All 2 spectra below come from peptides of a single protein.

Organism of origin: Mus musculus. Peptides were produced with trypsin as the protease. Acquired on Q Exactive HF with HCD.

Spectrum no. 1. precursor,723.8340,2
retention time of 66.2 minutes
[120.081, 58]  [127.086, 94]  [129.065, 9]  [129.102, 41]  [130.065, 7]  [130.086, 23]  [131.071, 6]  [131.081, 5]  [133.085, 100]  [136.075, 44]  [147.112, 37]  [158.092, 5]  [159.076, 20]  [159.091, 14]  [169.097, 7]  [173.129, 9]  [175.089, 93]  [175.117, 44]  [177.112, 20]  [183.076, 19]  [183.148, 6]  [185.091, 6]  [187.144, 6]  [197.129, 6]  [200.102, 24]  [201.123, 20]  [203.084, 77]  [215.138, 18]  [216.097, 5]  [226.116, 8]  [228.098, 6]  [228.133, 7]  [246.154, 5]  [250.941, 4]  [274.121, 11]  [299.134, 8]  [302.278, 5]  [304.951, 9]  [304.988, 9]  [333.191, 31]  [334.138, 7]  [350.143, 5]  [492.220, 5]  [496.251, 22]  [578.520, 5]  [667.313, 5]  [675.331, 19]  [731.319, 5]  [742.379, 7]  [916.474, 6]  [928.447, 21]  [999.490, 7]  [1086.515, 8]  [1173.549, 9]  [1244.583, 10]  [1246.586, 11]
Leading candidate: AMASSAGEFVYWK (confident)
Fragment ions: 147.11 -> y1, 333.19 -> y2, 496.25 -> y3, 742.38 -> y5, 928.45 -> y7, 999.49 -> y8, 1086.52 -> y9, 1173.55 -> y10, 1244.58 -> y11, 203.08 -> b2, 274.12 -> b3, 129.10 -> y1-H2O, 130.09 -> y1-NH3, 175.09 -> a2, 129.07 -> AG internal, 131.08 -> AS-CO internal, 159.08 -> AS internal, 216.10 -> SAG internal, 334.14 -> GEF internal, 120.08 -> immonium F, 136.08 -> immonium Y, 159.09 -> immonium W

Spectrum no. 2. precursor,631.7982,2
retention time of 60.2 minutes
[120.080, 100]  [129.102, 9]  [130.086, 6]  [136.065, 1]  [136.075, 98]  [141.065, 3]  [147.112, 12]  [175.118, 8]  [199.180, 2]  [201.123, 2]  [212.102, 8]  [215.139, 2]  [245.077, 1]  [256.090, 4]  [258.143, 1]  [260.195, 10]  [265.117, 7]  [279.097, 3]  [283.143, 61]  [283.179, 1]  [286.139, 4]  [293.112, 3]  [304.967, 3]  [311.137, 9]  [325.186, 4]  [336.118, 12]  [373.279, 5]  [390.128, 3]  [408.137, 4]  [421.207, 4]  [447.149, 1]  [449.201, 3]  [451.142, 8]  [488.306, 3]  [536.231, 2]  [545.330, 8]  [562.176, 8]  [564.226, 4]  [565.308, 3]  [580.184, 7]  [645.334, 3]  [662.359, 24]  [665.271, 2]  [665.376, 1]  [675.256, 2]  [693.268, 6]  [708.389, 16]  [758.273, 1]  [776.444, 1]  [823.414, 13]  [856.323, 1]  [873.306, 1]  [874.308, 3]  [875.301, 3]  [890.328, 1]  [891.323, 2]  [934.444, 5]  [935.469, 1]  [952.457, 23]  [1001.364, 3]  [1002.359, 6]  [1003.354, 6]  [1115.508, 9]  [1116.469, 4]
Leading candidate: FYEDYGDIIK (confident)
Fragment ions: 147.11 -> y1, 260.20 -> y2, 373.28 -> y3, 488.31 -> y4, 545.33 -> y5, 708.39 -> y6, 823.41 -> y7, 952.46 -> y8, 1115.51 -> y9, 311.14 -> b2, 129.10 -> y1-H2O, 130.09 -> y1-NH3, 934.44 -> y8-H2O, 283.14 -> a2, 245.08 -> ED internal, 265.12 -> YE-CO internal, 279.10 -> DY internal, 286.14 -> GDI internal, 293.11 -> YE internal, 336.12 -> DYG internal, 390.13 -> YED-H2O internal, 408.14 -> YED internal, 449.20 -> YGDI internal, 451.14 -> DYGD internal, 120.08 -> immonium F, 136.08 -> immonium Y
Probable second peptide in the scan: SGMSHEEDQLIPNLYR (3+, m/z 630.30): 175.12 -> y1, 565.31 -> y4, 662.36 -> y5, 758.27 -> b7, 873.31 -> b8, 1001.36 -> b9

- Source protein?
  Cohesin subunit SA-3 (Stag3, O70576).

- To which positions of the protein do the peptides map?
  AMASSAGEFVYWK (454-466), FYEDYGDIIK (915-924).

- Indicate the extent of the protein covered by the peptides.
  2% of the sequence (23 out of 1240 residues).